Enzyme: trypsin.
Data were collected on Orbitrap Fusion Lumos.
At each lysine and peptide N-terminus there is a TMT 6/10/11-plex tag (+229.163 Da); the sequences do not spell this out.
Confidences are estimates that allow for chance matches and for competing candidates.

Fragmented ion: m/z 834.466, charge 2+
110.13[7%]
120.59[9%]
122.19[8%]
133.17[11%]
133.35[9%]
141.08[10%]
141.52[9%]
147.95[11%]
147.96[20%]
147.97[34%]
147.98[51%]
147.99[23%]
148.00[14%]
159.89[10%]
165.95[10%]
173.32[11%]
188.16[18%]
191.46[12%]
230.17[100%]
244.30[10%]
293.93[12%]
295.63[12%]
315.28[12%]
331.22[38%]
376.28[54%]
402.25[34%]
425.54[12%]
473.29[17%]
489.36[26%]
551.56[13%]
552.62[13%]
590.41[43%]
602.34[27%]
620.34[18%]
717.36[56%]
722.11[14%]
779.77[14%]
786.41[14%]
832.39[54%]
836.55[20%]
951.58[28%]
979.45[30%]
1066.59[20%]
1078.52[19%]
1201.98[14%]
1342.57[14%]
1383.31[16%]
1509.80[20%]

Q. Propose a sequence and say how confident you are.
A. TAAEN[+0.9840]DFVTLK
Certainty: 0.99

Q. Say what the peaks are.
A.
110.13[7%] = none
120.59[9%] = none
122.19[8%] = none
133.17[11%] = none
133.35[9%] = none
141.08[10%] = none
141.52[9%] = none
147.95[11%] = none
147.96[20%] = none
147.97[34%] = none
147.98[51%] = none
147.99[23%] = none
148.00[14%] = none
159.89[10%] = none
165.95[10%] = none
173.32[11%] = none
188.16[18%] = none
191.46[12%] = none
230.17[100%] = intact tag
244.30[10%] = none
293.93[12%] = none
295.63[12%] = none
315.28[12%] = none
331.22[38%] = b1
376.28[54%] = y1
402.25[34%] = b2
425.54[12%] = none
473.29[17%] = b3
489.36[26%] = y2
551.56[13%] = none
552.62[13%] = none
590.41[43%] = y3
602.34[27%] = b4
620.34[18%] = none
717.36[56%] = b5
722.11[14%] = none
779.77[14%] = none
786.41[14%] = none
832.39[54%] = b6
836.55[20%] = y5
951.58[28%] = y6
979.45[30%] = b7
1066.59[20%] = y7
1078.52[19%] = b8
1201.98[14%] = none
1342.57[14%] = none
1383.31[16%] = none
1509.80[20%] = none

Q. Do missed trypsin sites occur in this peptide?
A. Zero missed sites.